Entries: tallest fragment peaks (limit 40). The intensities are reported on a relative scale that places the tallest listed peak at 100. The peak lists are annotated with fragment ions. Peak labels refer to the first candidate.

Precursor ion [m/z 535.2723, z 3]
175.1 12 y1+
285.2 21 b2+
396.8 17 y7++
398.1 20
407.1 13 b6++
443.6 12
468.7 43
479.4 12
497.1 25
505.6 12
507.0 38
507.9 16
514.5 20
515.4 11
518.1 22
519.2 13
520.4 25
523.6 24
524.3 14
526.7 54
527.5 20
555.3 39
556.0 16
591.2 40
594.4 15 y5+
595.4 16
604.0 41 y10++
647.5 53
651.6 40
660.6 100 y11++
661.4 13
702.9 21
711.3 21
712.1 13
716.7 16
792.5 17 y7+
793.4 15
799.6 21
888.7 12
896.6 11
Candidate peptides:
1. (cam)-VQIYHNPTANSFR	65%
Observed mass: 1602.795 Da

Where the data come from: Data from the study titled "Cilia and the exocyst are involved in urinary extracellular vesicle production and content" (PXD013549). The sample was taken from Canis lupus familiaris. Recorded for this sample: strain: MDCK; material: extracellular vesicles from conditioned medium; medium: MEM with 5% exosome-depleted FBS; extract: ultracentrifugation pellet, tryptic digest. Proteins were subjected to digestion with trypsin. Mass spectrometer used: LTQ Orbitrap Elite. Fragment m/z values are accurate only to about 0.5.